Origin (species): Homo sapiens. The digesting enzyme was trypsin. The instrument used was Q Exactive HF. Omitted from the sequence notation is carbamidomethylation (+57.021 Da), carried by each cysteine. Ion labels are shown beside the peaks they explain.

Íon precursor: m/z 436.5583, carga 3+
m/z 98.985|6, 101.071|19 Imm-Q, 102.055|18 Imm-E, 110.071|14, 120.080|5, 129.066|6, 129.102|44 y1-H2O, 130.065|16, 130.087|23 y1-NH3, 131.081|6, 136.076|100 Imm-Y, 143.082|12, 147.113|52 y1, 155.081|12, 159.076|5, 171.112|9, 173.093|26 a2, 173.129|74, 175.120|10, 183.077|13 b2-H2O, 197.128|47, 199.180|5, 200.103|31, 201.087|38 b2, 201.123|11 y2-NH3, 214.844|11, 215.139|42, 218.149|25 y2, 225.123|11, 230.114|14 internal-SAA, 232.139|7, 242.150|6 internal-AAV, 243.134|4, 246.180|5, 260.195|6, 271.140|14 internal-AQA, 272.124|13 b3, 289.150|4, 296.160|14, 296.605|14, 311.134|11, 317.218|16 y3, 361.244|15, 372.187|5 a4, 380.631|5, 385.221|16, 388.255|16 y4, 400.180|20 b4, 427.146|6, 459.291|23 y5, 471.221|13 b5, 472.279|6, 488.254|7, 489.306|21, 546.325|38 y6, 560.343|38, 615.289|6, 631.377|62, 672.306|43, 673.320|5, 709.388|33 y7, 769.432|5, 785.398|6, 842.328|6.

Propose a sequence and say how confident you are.
#1 AEAQAQYSAAVAK: 99%

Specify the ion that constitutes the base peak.
That's Imm-Y at m/z 136.076, in other words the immonium ion of tyrosine.

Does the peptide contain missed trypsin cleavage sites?
Zero.

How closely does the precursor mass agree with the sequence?
The calculated m/z comes out at 436.5579, for an error of +1.0 ppm.